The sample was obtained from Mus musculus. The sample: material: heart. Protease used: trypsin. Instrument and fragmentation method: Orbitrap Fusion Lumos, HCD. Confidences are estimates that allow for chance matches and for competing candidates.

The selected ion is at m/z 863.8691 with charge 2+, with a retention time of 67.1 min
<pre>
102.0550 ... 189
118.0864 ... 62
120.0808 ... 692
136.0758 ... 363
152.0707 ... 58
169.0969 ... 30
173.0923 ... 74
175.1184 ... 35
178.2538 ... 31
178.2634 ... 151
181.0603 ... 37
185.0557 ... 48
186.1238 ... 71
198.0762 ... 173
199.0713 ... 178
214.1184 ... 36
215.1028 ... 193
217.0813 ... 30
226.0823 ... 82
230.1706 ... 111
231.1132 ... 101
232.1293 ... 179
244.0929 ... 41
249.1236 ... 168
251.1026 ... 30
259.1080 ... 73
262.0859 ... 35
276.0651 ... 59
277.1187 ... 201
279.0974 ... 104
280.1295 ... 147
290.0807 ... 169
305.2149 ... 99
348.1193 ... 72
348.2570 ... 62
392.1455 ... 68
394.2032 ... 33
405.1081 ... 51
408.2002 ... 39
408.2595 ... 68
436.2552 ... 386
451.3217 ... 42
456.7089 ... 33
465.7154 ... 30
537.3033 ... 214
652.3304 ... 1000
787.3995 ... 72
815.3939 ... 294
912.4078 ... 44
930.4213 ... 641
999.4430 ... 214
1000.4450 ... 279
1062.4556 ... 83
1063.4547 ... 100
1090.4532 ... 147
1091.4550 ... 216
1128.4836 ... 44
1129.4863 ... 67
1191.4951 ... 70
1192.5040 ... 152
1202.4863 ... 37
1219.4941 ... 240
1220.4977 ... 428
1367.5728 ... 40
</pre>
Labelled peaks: 118.0864 (y1); 232.1293 (y2); 436.2552 (b1); 537.3033 (b2); 652.3304 (b3); 815.3939 (b4); 930.4213 (b5); 1090.4532 (b6); 1219.4941 (b7); 214.1184 (y2-H2O); 215.1028 (y2-NH3); 912.4078 (b5-H2O); 408.2595 (a1); 787.3995 (a4); 1062.4556 (a6); 1191.4951 (a7); 199.0713 (internal TD-H2O); 217.0813 (internal TD); 226.0823 (internal EN-H2O); 244.0929 (internal EN); 249.1236 (internal EF-CO); 251.1026 (internal DY-CO); 259.1080 (internal EF-H2O); 262.0859 (internal C(+57.02)E-CO); 276.0651 (internal DC(+57.02)); 277.1187 (internal EF); 279.0974 (internal DY); 290.0807 (internal C(+57.02)E); 405.1081 (internal DC(+57.02)E); 102.0550 (imm E); 120.0808 (imm F); 136.0758 (imm Y); 305.2149 (cleaved tag); 1063.4547 (a6+i)
Peptide: (+304.21)-MTDYDC(+57.02)EFENV, almost certain
Modified residues: a TMTpro tag on the N-terminus and carbamidomethylation on C6 | Chemical formula: C67[13C]7H108N14[15N]2O27S2 | Calculated mass: 1725.7187 Da | Matched intensity: 69% | Backbone bonds with an ion: 9 of 10 | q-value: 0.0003 | From protein: Dermatopontin (Dpt, Q9QZZ6) | Taxon: Mus musculus | Neutral mass: 1725.724 Da